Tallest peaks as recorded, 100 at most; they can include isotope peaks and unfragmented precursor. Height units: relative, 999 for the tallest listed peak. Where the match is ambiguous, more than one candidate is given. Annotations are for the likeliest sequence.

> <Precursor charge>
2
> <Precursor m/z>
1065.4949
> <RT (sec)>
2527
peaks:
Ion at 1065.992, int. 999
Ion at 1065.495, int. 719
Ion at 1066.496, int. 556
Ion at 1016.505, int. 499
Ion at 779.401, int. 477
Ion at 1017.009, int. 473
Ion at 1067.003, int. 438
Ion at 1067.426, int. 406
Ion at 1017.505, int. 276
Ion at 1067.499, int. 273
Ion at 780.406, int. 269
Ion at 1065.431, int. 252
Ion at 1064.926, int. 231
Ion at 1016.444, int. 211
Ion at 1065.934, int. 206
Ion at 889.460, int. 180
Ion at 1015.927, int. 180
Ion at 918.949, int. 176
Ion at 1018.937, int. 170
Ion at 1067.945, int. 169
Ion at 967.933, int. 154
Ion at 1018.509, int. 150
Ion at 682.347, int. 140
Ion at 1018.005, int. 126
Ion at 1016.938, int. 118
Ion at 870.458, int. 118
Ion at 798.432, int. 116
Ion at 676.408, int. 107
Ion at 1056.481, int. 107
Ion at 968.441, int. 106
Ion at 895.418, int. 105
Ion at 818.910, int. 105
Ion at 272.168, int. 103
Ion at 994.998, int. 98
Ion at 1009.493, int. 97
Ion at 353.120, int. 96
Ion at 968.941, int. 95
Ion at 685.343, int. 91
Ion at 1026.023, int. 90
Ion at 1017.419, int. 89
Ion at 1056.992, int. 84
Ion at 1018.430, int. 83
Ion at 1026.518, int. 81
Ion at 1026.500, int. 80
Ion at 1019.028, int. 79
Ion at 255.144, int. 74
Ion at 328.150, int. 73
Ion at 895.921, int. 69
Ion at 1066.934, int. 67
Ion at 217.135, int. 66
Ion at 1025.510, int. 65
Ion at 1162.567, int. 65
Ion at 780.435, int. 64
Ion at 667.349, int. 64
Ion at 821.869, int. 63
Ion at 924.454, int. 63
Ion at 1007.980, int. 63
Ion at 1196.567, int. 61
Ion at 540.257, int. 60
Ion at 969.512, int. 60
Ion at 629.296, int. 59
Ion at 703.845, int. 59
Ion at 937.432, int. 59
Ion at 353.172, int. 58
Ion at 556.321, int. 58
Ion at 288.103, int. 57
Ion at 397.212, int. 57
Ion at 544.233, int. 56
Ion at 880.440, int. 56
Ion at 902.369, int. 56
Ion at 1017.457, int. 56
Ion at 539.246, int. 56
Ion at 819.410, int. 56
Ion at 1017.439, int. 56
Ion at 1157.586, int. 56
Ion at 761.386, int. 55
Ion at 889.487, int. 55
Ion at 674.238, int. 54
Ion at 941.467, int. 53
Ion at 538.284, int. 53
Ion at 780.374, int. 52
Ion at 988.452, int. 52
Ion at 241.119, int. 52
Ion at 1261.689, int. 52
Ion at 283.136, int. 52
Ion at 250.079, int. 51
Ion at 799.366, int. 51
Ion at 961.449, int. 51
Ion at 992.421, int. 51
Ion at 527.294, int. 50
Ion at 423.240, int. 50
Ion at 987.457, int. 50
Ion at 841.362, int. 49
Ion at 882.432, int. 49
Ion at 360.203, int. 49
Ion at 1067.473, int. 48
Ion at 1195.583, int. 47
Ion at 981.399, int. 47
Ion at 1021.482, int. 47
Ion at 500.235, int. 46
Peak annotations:
- y2, 272.168
- y6, 682.347
- y7, 779.401
- y8, 880.440
- y9, 1009.493
- y10, 1195.583
- b3, 353.120
- b15^2, 821.869
- y7-H2O, 761.386
- y18-H2O^2, 992.421
- b3-H3PO4, 255.144
- b6-H3PO4, 538.284
- b7-H3PO4, 667.349
- b8-H3PO4, 780.435
- precursor-H3PO4^2, 1016.505
- precursor-H2O^2, 1056.481
- precursor^2, 1065.495
- ETP internal, 328.150
- y7 13C, 780.406
- precursor-H3PO4^2 13C, 1017.009
- precursor-H2O^2 13C, 1056.992
- precursor^2 13C, 1065.992
- precursor^2 13C2, 1066.496
- precursor^2 13C3, 1067.003
Rank 1: KGS[Phospho]PVSEIGWETPPPESPR
Match confidence: fair
Alternative assignments: KGSPVSEIGWET[Phospho]PPPESPR [speculative]; KGSPVS[Phospho]EIGWETPPPESPR [speculative]

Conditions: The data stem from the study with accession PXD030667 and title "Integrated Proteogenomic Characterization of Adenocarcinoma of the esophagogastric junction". Species of origin: Homo sapiens. Proteins were cut into peptides with trypsin. The peptides were measured on autoflex.